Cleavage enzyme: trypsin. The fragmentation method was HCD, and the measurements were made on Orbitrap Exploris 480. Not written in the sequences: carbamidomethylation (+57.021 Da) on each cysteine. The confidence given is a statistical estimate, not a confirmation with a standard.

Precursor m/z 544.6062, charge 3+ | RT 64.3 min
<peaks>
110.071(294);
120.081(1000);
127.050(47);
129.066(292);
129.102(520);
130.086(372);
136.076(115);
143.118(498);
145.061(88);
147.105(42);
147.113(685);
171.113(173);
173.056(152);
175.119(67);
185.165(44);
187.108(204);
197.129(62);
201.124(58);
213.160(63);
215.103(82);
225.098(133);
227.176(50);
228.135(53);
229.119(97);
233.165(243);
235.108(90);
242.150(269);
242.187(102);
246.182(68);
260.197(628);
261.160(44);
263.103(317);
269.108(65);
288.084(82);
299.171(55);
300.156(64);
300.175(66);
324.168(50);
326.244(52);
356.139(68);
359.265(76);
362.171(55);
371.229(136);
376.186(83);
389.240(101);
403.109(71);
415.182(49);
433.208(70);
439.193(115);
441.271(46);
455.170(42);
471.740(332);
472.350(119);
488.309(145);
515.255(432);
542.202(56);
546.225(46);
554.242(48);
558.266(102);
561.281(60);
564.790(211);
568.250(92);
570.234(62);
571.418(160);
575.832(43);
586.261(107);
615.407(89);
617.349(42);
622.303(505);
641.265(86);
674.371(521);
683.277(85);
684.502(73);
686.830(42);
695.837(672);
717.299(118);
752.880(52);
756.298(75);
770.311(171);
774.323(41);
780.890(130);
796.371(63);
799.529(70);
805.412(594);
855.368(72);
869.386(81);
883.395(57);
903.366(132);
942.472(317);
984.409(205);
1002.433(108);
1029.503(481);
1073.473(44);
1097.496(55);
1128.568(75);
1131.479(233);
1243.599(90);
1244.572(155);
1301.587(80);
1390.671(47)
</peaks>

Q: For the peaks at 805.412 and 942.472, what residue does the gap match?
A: The observed gap, 137.060, agrees with the residue mass of histidine (H), 137.059.

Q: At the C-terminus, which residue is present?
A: Residue: lysine (K).

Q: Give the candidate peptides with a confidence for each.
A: AGLFDVSHMGEVELK - near certain, 99%

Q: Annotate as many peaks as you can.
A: 110.071 (Imm-H); 120.081 (Imm-F); 129.066 (b2); 129.102 (y1-H2O); 130.086 (y1-NH3); 143.118 (internal-GL-CO); 147.113 (y1); 171.113 (internal-GL); 187.108 (internal-VS); 201.124 (internal-EV-CO); 215.103 (internal-DV); 225.098 (internal-SH); 229.119 (internal-EV); 233.165 (internal-LF-CO); 235.108 (internal-FD-CO); 242.150 (b3); 242.187 (y2-H2O); 260.197 (y2); 261.160 (internal-LF); 263.103 (internal-FD); 269.108 (internal-HM); 300.175 (y5-H2O++); 324.168 (internal-VSH); 356.139 (internal-SHM); 362.171 (internal-FDV); 371.229 (y3-H2O); 376.186 (internal-LFD); 389.240 (y3); 415.182 (internal-GEVE); 433.208 (internal-GLFD); 439.193 (internal-DVSH); 455.170 (internal-HMGE); 471.740 (y8++); 488.309 (y4); 515.255 (y9++); 564.790 (y10++); 617.349 (y5); 674.371 (y6); 686.830 (y12-H2O++); 695.837 (y12++); 780.890 (y14++); 805.412 (y7); 942.472 (y8); 1029.503 (y9); 1128.568 (y10); 1390.671 (y12)
Probable second peptide in the scan: DGDDLVILVK, charge 2, m/z 543.81; its peaks: 173.056 (b2); 246.182 (y2); 288.084 (b3); 359.265 (y3); 403.109 (b4); 472.350 (y4); 571.418 (y5); 684.502 (y6); 799.529 (y7)